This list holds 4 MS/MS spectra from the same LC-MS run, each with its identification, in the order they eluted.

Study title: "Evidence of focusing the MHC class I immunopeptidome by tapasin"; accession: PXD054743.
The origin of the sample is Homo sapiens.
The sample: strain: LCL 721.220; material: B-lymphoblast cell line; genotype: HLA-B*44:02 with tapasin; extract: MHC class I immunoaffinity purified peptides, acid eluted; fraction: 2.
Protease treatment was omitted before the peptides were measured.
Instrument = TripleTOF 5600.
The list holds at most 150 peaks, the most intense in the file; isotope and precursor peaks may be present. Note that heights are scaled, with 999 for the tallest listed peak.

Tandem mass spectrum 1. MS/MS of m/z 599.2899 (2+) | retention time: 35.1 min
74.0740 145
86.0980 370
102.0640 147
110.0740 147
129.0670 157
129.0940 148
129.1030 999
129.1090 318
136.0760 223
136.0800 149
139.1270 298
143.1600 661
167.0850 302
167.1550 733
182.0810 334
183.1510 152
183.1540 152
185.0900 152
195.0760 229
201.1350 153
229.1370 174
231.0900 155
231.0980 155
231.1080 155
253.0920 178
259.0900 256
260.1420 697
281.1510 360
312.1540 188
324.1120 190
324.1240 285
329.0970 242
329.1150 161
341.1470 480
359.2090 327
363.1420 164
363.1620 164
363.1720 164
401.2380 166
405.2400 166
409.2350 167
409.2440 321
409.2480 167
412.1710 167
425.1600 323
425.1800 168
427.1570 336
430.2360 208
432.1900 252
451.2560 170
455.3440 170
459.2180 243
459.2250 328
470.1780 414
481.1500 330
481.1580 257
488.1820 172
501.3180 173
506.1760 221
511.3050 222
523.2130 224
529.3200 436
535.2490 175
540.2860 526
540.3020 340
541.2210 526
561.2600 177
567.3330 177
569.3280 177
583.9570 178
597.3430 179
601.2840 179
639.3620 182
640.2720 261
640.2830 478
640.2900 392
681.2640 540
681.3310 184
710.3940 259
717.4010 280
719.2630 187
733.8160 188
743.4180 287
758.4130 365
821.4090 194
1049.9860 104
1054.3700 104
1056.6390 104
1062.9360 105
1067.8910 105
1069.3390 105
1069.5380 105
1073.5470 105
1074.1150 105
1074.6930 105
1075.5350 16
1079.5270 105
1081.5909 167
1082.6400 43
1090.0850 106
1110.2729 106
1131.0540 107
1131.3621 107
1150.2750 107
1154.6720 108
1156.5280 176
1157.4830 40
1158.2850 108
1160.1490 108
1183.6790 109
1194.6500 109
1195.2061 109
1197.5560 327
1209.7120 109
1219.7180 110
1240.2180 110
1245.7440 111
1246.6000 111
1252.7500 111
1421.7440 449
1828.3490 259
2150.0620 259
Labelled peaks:
ion	m/z
y1	182.0810
y2	281.1510
y3	409.2440
y4	540.2860
y5	639.3620
y6	710.3940
b2	259.0900
b8++	459.2250
y7-NH3	821.4090
b5-H2O	541.2210
b6-H2O	640.2900
a2	231.0980
imm Y	136.0760
Putative peptide: EETQAVMKVY
Confidence: 99%
Protein: E3 ubiquitin-protein ligase MYCBP2 (MYCBP2, O75592)
Organism: Homo sapiens
Measured neutral mass: 1196.565 Da

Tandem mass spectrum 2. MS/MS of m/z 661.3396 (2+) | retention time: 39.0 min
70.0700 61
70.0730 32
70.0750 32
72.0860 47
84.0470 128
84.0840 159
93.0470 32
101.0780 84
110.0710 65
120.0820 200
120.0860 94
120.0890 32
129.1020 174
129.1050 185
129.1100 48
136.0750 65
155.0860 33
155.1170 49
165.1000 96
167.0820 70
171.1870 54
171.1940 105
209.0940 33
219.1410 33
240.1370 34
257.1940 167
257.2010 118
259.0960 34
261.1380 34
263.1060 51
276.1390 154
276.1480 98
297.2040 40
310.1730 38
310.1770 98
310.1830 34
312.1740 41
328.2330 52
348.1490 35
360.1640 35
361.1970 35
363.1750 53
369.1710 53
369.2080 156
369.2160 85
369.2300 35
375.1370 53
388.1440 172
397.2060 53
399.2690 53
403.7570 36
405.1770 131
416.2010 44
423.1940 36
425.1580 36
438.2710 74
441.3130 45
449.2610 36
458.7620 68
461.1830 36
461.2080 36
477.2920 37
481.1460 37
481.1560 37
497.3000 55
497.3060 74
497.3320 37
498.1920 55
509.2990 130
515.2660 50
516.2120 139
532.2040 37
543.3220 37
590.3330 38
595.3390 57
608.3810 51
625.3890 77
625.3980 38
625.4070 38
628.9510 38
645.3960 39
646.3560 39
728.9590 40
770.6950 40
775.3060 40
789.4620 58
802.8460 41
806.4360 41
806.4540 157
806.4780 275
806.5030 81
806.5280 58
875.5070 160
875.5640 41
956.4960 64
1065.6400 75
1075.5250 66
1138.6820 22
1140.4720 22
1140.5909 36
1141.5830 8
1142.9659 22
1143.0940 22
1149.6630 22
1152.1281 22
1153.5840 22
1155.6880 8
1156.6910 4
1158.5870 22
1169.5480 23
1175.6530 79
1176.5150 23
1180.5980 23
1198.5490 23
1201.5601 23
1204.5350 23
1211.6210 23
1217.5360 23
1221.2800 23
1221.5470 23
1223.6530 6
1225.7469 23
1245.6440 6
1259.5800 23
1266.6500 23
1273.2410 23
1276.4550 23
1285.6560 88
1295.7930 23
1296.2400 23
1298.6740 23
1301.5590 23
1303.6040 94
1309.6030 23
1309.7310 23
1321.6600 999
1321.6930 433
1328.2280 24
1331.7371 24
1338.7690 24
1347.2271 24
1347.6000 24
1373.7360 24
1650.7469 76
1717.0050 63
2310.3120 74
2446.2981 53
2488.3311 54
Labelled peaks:
ion	m/z
y2	310.1770
y3	438.2710
y4	509.2990
y7	806.4780
b3	388.1440
b4	516.2120
b10	1140.5909
y7-NH3	789.4620
y8-H2O++	458.7620
b4-H2O	498.1920
imm F	120.0820
imm Y	136.0750
Putative peptide: (pyro)-QEFQPSIAKKY
Confidence: 99%
Protein: Serine/threonine-protein phosphatase 2A 56 kDa regulatory subunit epsilon isoform (PPP2R5E, Q16537)
Organism: Homo sapiens
Measured neutral mass: 1320.665 Da

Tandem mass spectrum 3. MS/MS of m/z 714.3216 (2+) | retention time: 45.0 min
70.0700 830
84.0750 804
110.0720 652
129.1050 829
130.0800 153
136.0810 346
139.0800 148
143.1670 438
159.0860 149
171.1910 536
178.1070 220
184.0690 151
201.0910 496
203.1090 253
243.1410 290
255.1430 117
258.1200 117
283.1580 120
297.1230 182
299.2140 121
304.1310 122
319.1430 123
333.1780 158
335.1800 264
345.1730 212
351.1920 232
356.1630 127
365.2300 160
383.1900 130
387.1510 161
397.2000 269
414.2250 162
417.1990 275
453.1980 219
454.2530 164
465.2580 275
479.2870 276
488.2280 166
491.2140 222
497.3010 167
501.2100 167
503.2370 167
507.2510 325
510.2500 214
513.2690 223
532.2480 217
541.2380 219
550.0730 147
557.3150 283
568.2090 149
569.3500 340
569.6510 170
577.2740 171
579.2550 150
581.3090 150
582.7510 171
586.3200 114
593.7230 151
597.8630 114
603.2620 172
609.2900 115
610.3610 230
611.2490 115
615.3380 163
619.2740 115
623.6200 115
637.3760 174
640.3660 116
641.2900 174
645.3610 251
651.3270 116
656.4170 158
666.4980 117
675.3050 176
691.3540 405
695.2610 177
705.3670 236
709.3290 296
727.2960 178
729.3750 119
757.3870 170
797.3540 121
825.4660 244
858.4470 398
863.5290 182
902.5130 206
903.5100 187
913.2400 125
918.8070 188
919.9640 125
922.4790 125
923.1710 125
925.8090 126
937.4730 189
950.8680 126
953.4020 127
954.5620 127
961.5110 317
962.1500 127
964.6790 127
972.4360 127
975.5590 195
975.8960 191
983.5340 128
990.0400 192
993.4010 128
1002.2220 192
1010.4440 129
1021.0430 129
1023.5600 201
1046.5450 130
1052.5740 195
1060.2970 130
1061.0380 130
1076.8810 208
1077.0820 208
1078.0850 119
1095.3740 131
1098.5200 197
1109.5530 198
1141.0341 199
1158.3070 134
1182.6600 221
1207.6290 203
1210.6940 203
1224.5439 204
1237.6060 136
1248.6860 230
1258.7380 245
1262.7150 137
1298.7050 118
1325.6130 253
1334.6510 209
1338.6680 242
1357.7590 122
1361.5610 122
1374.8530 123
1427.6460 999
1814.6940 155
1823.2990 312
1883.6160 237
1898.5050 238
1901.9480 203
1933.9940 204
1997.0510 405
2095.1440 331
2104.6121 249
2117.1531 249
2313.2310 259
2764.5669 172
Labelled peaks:
ion	m/z
y2	319.1430
y4	603.2620
y8	1098.5200
b2	201.0910
b4	387.1510
b8	972.4360
y8-NH3++	541.2380
prec	1427.6460
imm H	110.0720
Putative peptide: AEEGFYKFHNW
Confidence: 90%
Protein: Dolichyl-diphosphooligosaccharide--protein glycosyltransferase subunit STT3A (STT3A, P46977)
Organism: Homo sapiens
Measured neutral mass: 1426.629 Da

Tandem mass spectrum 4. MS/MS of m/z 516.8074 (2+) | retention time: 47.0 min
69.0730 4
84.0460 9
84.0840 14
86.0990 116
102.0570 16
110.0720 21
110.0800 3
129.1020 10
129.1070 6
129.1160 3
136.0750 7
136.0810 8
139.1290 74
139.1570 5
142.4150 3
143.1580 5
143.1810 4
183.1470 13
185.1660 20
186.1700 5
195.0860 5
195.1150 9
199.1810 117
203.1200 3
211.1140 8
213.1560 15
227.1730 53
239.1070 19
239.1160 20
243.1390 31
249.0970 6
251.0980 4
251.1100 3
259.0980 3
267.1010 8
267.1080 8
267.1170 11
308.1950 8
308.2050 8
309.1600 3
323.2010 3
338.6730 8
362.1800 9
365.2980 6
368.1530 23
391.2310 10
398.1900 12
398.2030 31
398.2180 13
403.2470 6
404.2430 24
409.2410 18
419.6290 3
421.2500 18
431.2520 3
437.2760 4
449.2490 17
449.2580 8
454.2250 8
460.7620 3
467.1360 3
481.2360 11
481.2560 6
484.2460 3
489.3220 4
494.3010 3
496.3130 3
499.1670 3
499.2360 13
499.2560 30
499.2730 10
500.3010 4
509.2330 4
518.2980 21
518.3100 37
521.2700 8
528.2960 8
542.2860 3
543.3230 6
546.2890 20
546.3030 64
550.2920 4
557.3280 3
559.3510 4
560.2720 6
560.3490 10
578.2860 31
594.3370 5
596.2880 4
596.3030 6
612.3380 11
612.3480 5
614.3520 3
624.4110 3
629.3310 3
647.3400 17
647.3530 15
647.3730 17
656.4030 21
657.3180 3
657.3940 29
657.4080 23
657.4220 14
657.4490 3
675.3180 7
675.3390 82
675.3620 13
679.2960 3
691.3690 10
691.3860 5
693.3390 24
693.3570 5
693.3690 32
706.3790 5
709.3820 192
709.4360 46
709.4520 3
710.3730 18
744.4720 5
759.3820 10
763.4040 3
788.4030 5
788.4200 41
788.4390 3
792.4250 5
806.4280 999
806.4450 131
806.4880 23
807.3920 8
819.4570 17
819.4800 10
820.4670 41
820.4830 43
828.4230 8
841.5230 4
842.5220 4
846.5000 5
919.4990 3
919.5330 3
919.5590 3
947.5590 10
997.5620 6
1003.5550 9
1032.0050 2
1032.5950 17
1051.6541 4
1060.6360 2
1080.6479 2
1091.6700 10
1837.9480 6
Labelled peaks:
ion	m/z
y3	398.2030
y4	499.2560
y5	612.3380
y6	709.3820
y7	806.4450
y8	919.5330
b2	227.1730
y2-H2O	243.1390
y4-H2O	481.2360
y5-H2O	594.3370
y6-H2O	691.3690
y7-H2O	788.4200
a2	199.1810
int LPP	308.1950
int PLTH	449.2490
int PPLTH	546.3030
imm E-H2O	84.0460
imm L/I	86.0990
imm H	110.0720
Putative peptide: ILPPLTHEL
Confidence: 99%
Protein: Piezo-type mechanosensitive ion channel component 2 (PIEZO2, Q9H5I5)
Organism: Homo sapiens
Measured neutral mass: 1031.600 Da